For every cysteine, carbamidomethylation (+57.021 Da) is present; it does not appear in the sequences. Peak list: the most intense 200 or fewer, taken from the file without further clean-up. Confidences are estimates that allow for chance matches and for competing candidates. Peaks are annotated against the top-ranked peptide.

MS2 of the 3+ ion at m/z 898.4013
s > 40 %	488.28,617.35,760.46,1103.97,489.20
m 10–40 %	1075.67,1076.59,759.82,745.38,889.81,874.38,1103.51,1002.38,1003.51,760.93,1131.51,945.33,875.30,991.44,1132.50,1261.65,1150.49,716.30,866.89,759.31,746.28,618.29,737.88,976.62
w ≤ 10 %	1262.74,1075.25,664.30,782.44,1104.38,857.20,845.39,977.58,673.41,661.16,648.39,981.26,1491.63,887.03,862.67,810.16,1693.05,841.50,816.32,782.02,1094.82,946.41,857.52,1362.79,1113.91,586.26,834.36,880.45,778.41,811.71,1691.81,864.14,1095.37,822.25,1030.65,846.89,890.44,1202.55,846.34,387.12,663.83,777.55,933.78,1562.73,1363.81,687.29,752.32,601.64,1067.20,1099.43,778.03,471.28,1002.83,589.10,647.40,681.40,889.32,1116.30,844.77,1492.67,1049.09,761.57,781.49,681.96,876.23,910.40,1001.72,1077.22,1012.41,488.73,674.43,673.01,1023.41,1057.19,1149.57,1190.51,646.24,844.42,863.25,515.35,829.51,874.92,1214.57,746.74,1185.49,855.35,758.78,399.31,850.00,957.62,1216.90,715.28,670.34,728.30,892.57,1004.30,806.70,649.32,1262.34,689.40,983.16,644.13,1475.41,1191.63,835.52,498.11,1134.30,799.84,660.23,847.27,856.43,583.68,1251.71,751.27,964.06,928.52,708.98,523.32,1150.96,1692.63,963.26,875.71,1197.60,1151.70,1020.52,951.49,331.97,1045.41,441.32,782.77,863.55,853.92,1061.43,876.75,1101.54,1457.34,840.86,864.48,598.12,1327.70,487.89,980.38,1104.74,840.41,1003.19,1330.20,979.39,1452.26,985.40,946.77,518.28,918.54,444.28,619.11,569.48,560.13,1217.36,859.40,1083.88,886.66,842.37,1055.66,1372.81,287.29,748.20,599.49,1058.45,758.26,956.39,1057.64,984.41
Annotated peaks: 488.28 = y4; 617.35 = y5 +E; 745.38 = y6 +Q; 874.38 = y7 +E; 945.33 = y8 +A; 1002.38 = y9 +G; 1131.51 = y10 +E; 1202.55 = y11 +A; 518.28 = b5; 647.40 = b6 +E; 976.62 = b9 +TDL; 1075.67 = b10 +V; 1190.51 = b11 +D; 1261.65 = b12 +A; 1491.63 = b14 +TE; 1562.73 = b15 +A; 1691.81 = b16 +E; 1103.97 = b21++; 845.39 = b8-H2O; 618.29 = y5 M+1; 746.28 = y6 M+1; 946.41 = y8 M+1; 1132.50 = y10 M+1; 1191.63 = b11 M+1; 1492.67 = b14 M+1; 1692.63 = b16 M+1
Best hit: LFAGEETDLVDATEAEGAEQEPSER, 0.99
Molecular formula: C112H173N29O48 | Theoretical neutral mass: 2692.1988 Da | Mass error: -6.2 ppm | Matched intensity: 30% | Bond coverage: 14 of 24 | Source protein: SUMO-activating enzyme subunit (AB1Y20_021062, A0AB34JJB8) | Species: Prymnesium parvum | Neutral mass: 2692.182 Da

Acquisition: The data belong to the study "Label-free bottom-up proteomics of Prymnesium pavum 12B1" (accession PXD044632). The material is from Prymnesium parvum. The sample: strain: 12B1; material: lyophilized cell pellet; extract: tryptic peptides (urea/SDS lysate). Peptides were generated by digestion with trypsin. Mass spectrometer Orbitrap Fusion, fragmentation CID. Expect fragment mass errors of up to 0.5 m/z.